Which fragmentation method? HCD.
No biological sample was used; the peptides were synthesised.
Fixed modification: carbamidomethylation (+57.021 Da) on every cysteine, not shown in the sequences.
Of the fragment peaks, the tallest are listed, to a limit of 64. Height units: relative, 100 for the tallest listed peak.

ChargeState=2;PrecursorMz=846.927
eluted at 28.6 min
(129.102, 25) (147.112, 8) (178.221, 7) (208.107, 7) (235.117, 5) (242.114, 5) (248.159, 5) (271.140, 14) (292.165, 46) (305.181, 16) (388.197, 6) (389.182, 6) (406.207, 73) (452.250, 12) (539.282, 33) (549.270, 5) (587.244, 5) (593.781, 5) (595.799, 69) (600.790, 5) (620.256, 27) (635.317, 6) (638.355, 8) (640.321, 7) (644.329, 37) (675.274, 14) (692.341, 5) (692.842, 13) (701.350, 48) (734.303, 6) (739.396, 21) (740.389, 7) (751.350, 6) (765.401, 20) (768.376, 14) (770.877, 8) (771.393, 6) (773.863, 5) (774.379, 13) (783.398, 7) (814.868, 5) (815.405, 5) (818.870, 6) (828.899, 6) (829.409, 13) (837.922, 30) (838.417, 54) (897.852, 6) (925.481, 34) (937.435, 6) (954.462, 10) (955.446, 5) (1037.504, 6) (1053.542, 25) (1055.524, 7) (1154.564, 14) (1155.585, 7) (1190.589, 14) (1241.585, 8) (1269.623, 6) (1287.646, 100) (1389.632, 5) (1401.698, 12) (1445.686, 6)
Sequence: YKNPHQWTVSFGTK
Confidence in the match: 99%
Mods: none
Monoisotopic mass: 1691.8420 Da
Backbone bonds with an ion: 13 of 13
Measured neutral mass: 1691.839 Da
Order taken from the database: none
Explained peaks:
y11	1287.65
b3	406.21
y10++	595.80
precursor-NH3++	838.42
y12++	701.35
b2	292.17
y11++	644.33
y8	925.48
y5	539.28
precursor-H2O++	837.92
y9	1053.54
y1-H2O	129.10
y7	739.40
y13++	765.40
y3	305.18
b6	768.38
b9	1154.56
y10	1190.59
y12-NH3++	692.84
y4	452.25
y12	1401.70
b7	954.46
y1	147.11
y6	638.36
b10	1241.59
b8	1055.52
b5	640.32
b3-H2O	388.20
y11-H2O	1269.62
b7-NH3	937.44
b6-NH3	751.35
b3-NH3	389.18
b8-H2O	1037.50
y11-H2O++	635.32
b12	1445.69
y12-H2O++	692.34
b13++	773.86
internal-PH	235.12
y2	248.16